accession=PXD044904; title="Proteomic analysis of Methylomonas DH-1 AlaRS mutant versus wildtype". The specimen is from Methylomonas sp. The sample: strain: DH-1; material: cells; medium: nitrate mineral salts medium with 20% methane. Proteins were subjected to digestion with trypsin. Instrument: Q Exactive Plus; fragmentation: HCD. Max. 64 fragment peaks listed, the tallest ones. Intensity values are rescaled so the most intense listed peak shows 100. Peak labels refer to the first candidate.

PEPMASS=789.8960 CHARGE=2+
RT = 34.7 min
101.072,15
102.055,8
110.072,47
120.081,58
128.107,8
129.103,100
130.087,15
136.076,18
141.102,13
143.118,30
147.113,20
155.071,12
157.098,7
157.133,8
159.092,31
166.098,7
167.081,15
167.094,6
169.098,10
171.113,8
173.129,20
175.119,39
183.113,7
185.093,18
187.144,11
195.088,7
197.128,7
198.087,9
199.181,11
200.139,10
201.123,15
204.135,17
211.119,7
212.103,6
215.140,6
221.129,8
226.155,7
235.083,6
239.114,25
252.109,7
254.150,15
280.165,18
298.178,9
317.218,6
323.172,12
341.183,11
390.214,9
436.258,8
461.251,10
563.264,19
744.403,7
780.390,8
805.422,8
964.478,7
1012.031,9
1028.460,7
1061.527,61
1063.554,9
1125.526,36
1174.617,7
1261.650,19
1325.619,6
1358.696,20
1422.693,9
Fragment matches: 102.06 is imm E; 120.08 is imm F; 129.10 is a1; 157.10 is b1; 175.12 is y1; 226.16 is a2; 254.15 is b2; 280.17 is int. PSL-H2O; 298.18 is int. PSL; 323.17 is b3-H2O; 341.18 is b3; 436.26 is b4-H2O; 563.26 is y9++; 780.39 is y6; 964.48 is y8-CH4SO; 1061.53 is y9-CH4SO; 1125.53 is y9; 1174.62 is y10-CH4SO; 1261.65 is y11-CH4SO; 1358.70 is y12-CH4SO; 1422.69 is y12
Putative IDs:
1. [+57.0215]-VPSLPTM[+15.9949]TFELDR (prob. 85%)
Chemical formula: C69H111N17O23S
Calculated monoisotopic mass: 1577.7759 Da
Precursor error: +1.0 ppm
Bond coverage: 6 of 12
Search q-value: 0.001
Order not shown by the fragments: P5-M7, T8-D12